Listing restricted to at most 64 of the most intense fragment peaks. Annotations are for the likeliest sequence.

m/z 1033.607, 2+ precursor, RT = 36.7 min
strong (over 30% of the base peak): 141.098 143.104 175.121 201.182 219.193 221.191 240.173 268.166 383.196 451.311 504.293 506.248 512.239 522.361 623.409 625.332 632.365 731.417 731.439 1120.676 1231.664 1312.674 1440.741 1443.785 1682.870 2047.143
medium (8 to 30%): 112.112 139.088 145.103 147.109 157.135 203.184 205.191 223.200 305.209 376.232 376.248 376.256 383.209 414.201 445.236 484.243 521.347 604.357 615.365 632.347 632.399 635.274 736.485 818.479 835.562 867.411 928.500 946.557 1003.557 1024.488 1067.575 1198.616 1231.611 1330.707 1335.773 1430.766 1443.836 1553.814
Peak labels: y1 at 451.311, b3 at 632.365, y3 at 623.409, b4 at 731.439, y2 at 522.361, b9 at 1231.664, y8 at 1120.676, y5 at 835.562, b7 at 1003.557, b5 at 818.479, y10 at 1335.773, b6-H2O at 928.500, y4 at 736.485, b10 at 1330.707, b11 at 1443.836, b1 at 376.248, int(QGLD) at 414.201
Putative peptide: [+304.2054]-AQQVSQGLDVLTAK[+304.2054] - very high
Chemical formula: C76[13C]14H156N24[15N]2O28
Matched intensity: 25%
Bond coverage: 11 of 13
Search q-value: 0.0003
Protein: Vinculin (Vcl, Q64727)
Location: 353-366
Observed mass: 2065.199 Da
Stretches of unproven order: L8-D9

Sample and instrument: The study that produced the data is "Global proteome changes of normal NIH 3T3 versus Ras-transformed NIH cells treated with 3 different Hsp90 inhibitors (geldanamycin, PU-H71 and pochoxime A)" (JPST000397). Sample from Mus musculus. The digesting enzyme was trypsin. Recorded on TripleTOF 5600.